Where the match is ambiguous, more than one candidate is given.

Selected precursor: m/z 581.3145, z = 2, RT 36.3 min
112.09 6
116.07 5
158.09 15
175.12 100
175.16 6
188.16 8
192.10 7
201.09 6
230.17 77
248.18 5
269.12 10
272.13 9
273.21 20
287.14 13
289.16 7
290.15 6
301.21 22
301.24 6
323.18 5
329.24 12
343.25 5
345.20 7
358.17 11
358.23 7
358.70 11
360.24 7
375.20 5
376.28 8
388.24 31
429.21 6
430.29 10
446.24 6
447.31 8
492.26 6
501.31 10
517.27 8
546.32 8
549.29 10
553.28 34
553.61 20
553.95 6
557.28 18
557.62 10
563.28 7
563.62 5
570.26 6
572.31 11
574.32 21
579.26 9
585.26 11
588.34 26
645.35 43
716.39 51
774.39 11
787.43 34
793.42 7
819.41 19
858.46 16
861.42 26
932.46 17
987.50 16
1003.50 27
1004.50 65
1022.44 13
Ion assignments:
- 175.12: y1+
- 230.17: whole tag
- 716.39: b5+
- 645.35: b4+
- 787.43: b6+
- 388.24: b2+
- 861.42: y8+
- 301.21: b1+
- 574.32: b3+
- 273.21: a1+
- 858.46: b7+
- 158.09: y1-NH3+
- 287.14: y2-NH3+
- 358.17: y3-NH3+
- 774.39: y7+
- 572.31: p-H2O++
- 546.32: a3+
- 517.27: y5+
- 360.24: a2+
- 201.09: internal-AE
- 446.24: y4+
- 112.09: Imm-R-NH3
- 429.21: y4-NH3+
- 375.20: y3+
Possible peptides:
#1 [TMT6plex]-ASWAAAAER	almost certain, 99%
Molecular formula: C48[13C]4H81N14[15N]O15; Matched intensity: 53%; Precursor neutral mass: 1160.614 Da

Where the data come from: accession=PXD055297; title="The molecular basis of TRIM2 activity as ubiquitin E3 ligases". Species listed for the study: Homo sapiens and Mus musculus. Recorded for this sample: method: TMT isobaric labelling, high pH reversed-phase fractionation, nanoLC-MS/MS DDA; fraction: fraction 10. Proteins were proteolysed with trypsin. Fragmentation type: HCD.